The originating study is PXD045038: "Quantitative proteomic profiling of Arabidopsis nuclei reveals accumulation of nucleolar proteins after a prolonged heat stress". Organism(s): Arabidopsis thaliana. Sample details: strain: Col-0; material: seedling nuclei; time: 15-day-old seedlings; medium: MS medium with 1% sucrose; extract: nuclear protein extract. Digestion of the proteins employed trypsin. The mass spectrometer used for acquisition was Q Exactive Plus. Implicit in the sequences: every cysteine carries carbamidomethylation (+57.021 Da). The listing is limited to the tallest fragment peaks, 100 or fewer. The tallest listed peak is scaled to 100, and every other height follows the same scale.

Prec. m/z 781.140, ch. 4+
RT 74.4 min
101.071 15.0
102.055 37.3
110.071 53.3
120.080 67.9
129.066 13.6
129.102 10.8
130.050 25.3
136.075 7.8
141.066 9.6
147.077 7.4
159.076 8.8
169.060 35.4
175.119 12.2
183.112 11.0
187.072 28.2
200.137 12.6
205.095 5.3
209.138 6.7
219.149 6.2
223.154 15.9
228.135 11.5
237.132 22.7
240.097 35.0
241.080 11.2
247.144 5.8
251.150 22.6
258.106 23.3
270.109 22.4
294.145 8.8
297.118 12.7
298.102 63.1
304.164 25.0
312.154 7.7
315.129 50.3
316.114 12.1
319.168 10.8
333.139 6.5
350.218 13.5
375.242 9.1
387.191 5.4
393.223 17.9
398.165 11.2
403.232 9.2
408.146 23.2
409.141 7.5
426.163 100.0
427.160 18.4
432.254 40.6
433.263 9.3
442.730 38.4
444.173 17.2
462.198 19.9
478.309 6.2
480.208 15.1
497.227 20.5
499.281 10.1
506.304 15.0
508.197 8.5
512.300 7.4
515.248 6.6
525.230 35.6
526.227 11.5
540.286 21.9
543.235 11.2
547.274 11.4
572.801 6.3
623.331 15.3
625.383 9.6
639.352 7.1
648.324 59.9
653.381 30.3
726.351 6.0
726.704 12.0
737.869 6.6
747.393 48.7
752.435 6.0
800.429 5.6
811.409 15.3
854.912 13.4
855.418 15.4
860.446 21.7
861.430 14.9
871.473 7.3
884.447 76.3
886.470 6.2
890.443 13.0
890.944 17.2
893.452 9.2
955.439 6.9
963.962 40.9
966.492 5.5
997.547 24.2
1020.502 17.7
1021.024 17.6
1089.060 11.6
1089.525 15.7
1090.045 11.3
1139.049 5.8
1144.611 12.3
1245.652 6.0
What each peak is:
- y1, 175.119
- y3, 319.168
- y4, 432.254
- y5, 547.274
- y6, 648.324
- y7, 747.393
- y8, 884.447
- y8(2+), 442.730
- y9, 997.547
- y9(2+), 499.281
- y10, 1144.611
- y10(2+), 572.801
- y11, 1245.652
- y11(2+), 623.331
- y13(2+), 737.869
- y14(2+), 811.409
- y15(2+), 854.912
- y16(2+), 890.443
- y17(2+), 963.962
- y18(2+), 1020.502
- y19(2+), 1089.060
- y19(3+), 726.351
- y23(3+), 860.446
- y24(3+), 893.452
- b2, 187.072
- b3, 316.114
- b4, 444.173
- b5, 543.235
- y17-NH3(2+), 955.439
- b2-H2O, 169.060
- b3-H2O, 298.102
- b4-H2O, 426.163
- b5-H2O, 525.230
- a1, 102.055
- a2, 159.076
- QV-CO internal, 200.137
- FG internal, 205.095
- VH-CO internal, 209.138
- VF-CO internal, 219.149
- HI-CO internal, 223.154
- QV internal, 228.135
- VH internal, 237.132
- EQ-H2O internal, 240.097
- VF internal, 247.144
- HI internal, 251.150
- EQ internal, 258.106
- GEQ-H2O internal, 297.118
- VFG internal, 304.164
- GEQ internal, 315.129
- VHI internal, 350.218
- GVVH internal, 393.223
- VFGV internal, 403.232
- immonium Q, 101.071
- immonium H, 110.071
- immonium F, 120.080
- y15(2+) isotope, 855.418
- y16(2+) isotope, 890.944
Peptide: EGEQVFGVVHIFASFNDTFIHVTDLSGR
Confidence in the match: near certain
Also possible: none
Mods: none; Monoisotopic mass: 3120.5305 Da; Matched intensity: 72%; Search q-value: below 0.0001